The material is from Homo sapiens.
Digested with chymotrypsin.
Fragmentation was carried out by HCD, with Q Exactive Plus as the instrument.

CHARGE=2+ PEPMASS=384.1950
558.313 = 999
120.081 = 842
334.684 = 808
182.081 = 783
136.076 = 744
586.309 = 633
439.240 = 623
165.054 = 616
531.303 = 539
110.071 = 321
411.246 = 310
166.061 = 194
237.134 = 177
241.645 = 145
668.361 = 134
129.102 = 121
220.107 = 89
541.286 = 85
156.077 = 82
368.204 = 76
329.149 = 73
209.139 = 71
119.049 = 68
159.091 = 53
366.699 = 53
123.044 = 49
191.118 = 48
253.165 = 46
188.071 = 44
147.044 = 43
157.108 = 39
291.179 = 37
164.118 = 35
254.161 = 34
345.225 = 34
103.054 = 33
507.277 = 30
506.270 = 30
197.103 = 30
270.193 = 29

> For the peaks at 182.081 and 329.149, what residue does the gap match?
Observed difference: 147.068. Matching residue: phenylalanine (F). Residue mass: 147.068.

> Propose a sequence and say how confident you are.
{"RPGGAFY": "confident"}

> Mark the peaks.
* 120.081 = Imm-F
* 136.076 = Imm-Y
* 182.081 = y1+
* 237.134 = b2-NH3+
* 254.161 = b2+
* 329.149 = y2+
* 368.204 = b4+
* 411.246 = a5+
* 439.240 = b5+
* 558.313 = a6+
* 586.309 = b6+